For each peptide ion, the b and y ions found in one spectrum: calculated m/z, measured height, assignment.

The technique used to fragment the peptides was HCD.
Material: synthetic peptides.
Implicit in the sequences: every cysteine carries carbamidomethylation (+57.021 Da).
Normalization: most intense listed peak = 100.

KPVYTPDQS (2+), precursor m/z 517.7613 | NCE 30
mz 106.050 intens 14 y1;
mz 226.155 intens 10 b2;
mz 234.108 intens 11 y2;
mz 295.171 intens 1 b5²⁺;
mz 325.223 intens 24 b3;
mz 343.697 intens 2 b6²⁺;
mz 401.211 intens 12 b7²⁺;
mz 446.188 intens 17 y4;
mz 465.240 intens 3 b8²⁺;
mz 488.287 intens 35 b4;
mz 547.236 intens 9 y5;
mz 589.334 intens 100 b5;
mz 686.387 intens 2 b6;
mz 801.414 intens 65 b7;
mz 906.420 intens 8 y8;
mz 929.473 intens 11 b8

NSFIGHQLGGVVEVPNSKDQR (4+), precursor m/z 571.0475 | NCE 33
mz 175.119 intens 16 y1;
mz 202.082 intens 18 b2;
mz 303.178 intens 57 y2;
mz 349.151 intens 14 b3;
mz 374.191 intens 2 y6²⁺;
mz 418.204 intens 5 y3;
mz 422.717 intens 62 y7²⁺;
mz 443.237 intens 2 y12³⁺;
mz 472.251 intens 22 y8²⁺;
mz 506.254 intens 2 b10²⁺;
mz 536.773 intens 8 y9²⁺;
mz 546.299 intens 3 y4;
mz 555.788 intens 2 b11²⁺;
mz 586.307 intens 16 y10²⁺;
mz 588.311 intens 7 y16³⁺;
mz 607.318 intens 5 y17³⁺;
mz 633.331 intens 9 y5;
mz 645.013 intens 5 y18³⁺;
mz 656.315 intens 2 b6;
mz 664.352 intens 4 y12²⁺;
mz 692.863 intens 12 y13²⁺;
mz 694.036 intens 4 y19³⁺;
mz 723.047 intens 3 y20³⁺;
mz 747.374 intens 11 y6;
mz 749.405 intens 7 y14²⁺;
mz 784.374 intens 4 b7;
mz 813.434 intens 5 y15²⁺;
mz 844.427 intens 100 y7;
mz 897.458 intens 3 b8;
mz 910.474 intens 4 y17²⁺;
mz 943.496 intens 10 y8;
mz 954.479 intens 2 b9;
mz 1011.501 intens 3 b10;
mz 1072.538 intens 10 y9;
mz 1110.569 intens 3 b11

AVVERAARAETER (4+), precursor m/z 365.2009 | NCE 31
mz 171.113 intens 3 b2;
mz 175.119 intens 7 y1;
mz 353.860 intens 6 y9³⁺;
mz 396.874 intens 7 y10³⁺;
mz 405.209 intens 3 y3;
mz 429.897 intens 100 y11³⁺;
mz 452.236 intens 4 y8²⁺;
mz 462.920 intens 33 y12³⁺;
mz 534.252 intens 1 y4;
mz 605.289 intens 2 y5

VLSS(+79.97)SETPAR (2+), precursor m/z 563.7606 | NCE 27
mz 175.119 intens 7 y1;
mz 213.160 intens 97 b2;
mz 246.156 intens 2 y2;
mz 300.192 intens 14 b3;
mz 343.209 intens 48 y3;
mz 444.257 intens 32 y4;
mz 457.684 intens 18 y8²⁺;
mz 514.226 intens 43 y9²⁺;
mz 573.299 intens 21 y5;
mz 660.331 intens 25 y6;
mz 683.265 intens 4 b6;
mz 784.312 intens 3 b7;
mz 827.329 intens 24 y7;
mz 914.362 intens 100 y8;
mz 1027.446 intens 11 y9

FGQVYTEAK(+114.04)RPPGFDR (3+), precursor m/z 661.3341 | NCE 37
mz 175.119 intens 55 y1;
mz 205.097 intens 17 b2;
mz 333.156 intens 41 b3;
mz 422.725 intens 4 y7²⁺;
mz 432.224 intens 3 b4;
mz 494.236 intens 3 y4;
mz 579.312 intens 33 y9²⁺;
mz 591.289 intens 10 y5;
mz 643.834 intens 20 y10²⁺;
mz 688.341 intens 57 y6;
mz 694.357 intens 43 y11²⁺;
mz 775.889 intens 100 y12²⁺;
mz 825.423 intens 48 y13²⁺;
mz 889.453 intens 6 y14²⁺;
mz 917.963 intens 17 y15²⁺

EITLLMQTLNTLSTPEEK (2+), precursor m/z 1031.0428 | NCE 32
mz 147.113 intens 4 y1;
mz 243.134 intens 16 b2;
mz 276.155 intens 17 y2;
mz 344.182 intens 34 b3;
mz 405.198 intens 2 y3;
mz 457.266 intens 32 b4;
mz 502.251 intens 100 y4;
mz 570.350 intens 15 b5;
mz 603.298 intens 20 y5;
mz 690.330 intens 29 y6;
mz 701.390 intens 7 b6;
mz 803.415 intens 10 y7;
mz 904.462 intens 12 y8;
mz 930.496 intens 3 b8;
mz 1018.505 intens 23 y9;
mz 1131.589 intens 16 y10;
mz 1232.637 intens 25 y11;
mz 1360.695 intens 20 y12;
mz 1491.736 intens 27 y13;
mz 1604.820 intens 10 y14

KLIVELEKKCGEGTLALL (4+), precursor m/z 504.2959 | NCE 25
mz 132.102 intens 94 y1;
mz 242.186 intens 2 b2;
mz 245.186 intens 18 y2;
mz 355.270 intens 2 b3;
mz 413.258 intens 3 b7²⁺;
mz 454.339 intens 3 b4;
mz 529.292 intens 2 b14³⁺;
mz 566.987 intens 20 b15³⁺;
mz 583.381 intens 7 b5;
mz 590.666 intens 100 b16³⁺;
mz 591.666 intens 10 y16³⁺;
mz 628.361 intens 30 b17³⁺;
mz 629.360 intens 4 y17³⁺;
mz 649.879 intens 2 b11²⁺;
mz 696.465 intens 5 b6;
mz 714.400 intens 4 b12²⁺;
mz 793.435 intens 5 b14²⁺;
mz 825.508 intens 5 b7;
mz 849.977 intens 9 b15²⁺;
mz 885.495 intens 71 b16²⁺;
mz 886.995 intens 8 y16²⁺

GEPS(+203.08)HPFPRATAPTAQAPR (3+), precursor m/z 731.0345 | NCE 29
mz 187.071 intens 7 b2;
mz 284.124 intens 1 b3;
mz 343.209 intens 1 y3;
mz 370.706 intens 4 y7²⁺;
mz 618.844 intens 6 y12²⁺;
mz 692.378 intens 2 y13²⁺;
mz 740.405 intens 5 y7;
mz 740.905 intens 100 y14²⁺;
mz 809.434 intens 11 y15²⁺;
mz 912.490 intens 1 y9;
mz 954.490 intens 2 y16²⁺;
mz 1003.016 intens 23 y17²⁺

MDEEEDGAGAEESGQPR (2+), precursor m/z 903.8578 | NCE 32
mz 175.119 intens 6 y1;
mz 247.075 intens 39 b2;
mz 272.172 intens 43 y2;
mz 376.117 intens 30 b3;
mz 400.230 intens 5 y3;
mz 457.252 intens 13 y4;
mz 505.160 intens 12 b4;
mz 544.284 intens 32 y5;
mz 634.202 intens 5 b5;
mz 673.326 intens 27 y6;
mz 749.229 intens 2 b6;
mz 802.369 intens 35 y7;
mz 806.251 intens 2 b7;
mz 873.406 intens 21 y8;
mz 877.288 intens 2 b8;
mz 930.428 intens 100 y9;
mz 934.309 intens 1 b9;
mz 1001.465 intens 21 y10;
mz 1058.486 intens 62 y11;
mz 1173.513 intens 47 y12;
mz 1302.556 intens 27 y13;
mz 1431.598 intens 10 y14